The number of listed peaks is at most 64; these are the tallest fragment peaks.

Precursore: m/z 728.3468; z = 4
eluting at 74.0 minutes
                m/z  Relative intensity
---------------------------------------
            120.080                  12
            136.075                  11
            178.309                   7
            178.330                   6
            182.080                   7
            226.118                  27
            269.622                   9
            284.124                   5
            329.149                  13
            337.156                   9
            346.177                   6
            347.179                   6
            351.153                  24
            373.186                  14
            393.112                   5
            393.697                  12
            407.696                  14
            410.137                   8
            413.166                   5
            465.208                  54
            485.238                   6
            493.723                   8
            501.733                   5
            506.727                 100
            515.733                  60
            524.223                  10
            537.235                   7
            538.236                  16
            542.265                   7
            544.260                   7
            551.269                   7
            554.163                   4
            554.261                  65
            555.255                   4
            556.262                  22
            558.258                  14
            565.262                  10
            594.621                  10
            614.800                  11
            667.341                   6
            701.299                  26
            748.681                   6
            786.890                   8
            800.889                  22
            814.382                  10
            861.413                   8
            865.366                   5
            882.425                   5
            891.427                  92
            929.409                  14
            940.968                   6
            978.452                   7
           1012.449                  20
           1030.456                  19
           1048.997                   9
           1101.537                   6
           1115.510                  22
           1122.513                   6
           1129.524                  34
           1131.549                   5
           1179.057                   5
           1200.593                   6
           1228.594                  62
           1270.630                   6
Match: RDHEYIDTVPADEVDTHLHIPQFY
P(correct): 90%
Other possibilities: none in contention
PTMs: none
Matched intensity: 73%
Cleavages seen: 11 of 23
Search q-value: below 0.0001
Observed mass: 2909.358 Da
Stretches of unproven order: R1-E4, P10-V14, D15-H19, P21-Q22
Peak assignments:
mz,ion
120.08,imm(F)
136.08,imm(Y)
182.08,y(1)
226.12,int PQ
269.62,b(4)++
284.12,int PAD
329.15,y(2)
351.15,b(5)++
373.19,int PQF
407.70,b(6)++
413.17,int PADE
465.21,b(7)++
506.73,b(8)-H2O++
515.73,b(8)++
537.24,y(4)-NH3
538.24,b(4)
554.26,y(4)
556.26,b(9)-H2O++
565.26,b(9)++
594.62,y(15)+++
667.34,y(5)
701.30,b(5)
748.68,b(19)+++
814.38,b(6)
861.41,b(22)+++
882.43,y(15)-H2O++
891.43,y(15)++
929.41,b(7)
940.97,y(16)++
1012.45,b(8)-H2O
1030.46,b(8)
1049.00,y(18)++
1101.54,a(9)
1122.51,b(19)++
1129.52,b(9)
1179.06,b(20)++
1270.63,y(10)

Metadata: Species listed for the study: Yarrowia lipolytica and Rhodotorula toruloides. The sample: strain: IFO0880; material: cells; method: label-free data-dependent acquisition, Orbitrap Fusion Lumos. Proteins were subjected to digestion with trypsin. Spectra were acquired by HCD fragmentation.